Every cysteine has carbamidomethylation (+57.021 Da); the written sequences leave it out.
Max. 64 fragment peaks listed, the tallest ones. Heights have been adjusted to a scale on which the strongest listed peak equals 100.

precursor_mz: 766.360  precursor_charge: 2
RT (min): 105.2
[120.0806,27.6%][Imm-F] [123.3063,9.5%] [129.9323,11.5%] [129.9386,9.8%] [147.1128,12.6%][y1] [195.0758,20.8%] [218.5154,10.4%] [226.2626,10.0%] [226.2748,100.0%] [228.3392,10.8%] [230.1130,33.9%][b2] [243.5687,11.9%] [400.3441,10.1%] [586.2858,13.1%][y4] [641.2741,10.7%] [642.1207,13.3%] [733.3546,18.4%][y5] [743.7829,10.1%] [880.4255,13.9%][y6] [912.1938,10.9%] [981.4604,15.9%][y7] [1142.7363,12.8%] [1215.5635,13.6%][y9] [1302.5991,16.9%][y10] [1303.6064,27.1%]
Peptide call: TQSSFTFFEYFK (0.99)
Mods: none | Protein: DNA-directed RNA polymerase subunit beta'' (rpoC2, Q7PCJ6) | Protein positions: 1302-1313 | Protein's organism: Chlamydomonas reinhardtii | Measured neutral mass: 1530.705 Da | Order taken from the database: T1-Q2, S4-F5, E9-F11

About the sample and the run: Species in the dataset: Synechocystis sp. PCC 6803 and Chlamydomonas reinhardtii. The sample: extract: co-immunoprecipitation eluate, in-gel trypsin digest. The digest was prepared with trypsin. Peptides were fragmented with HCD.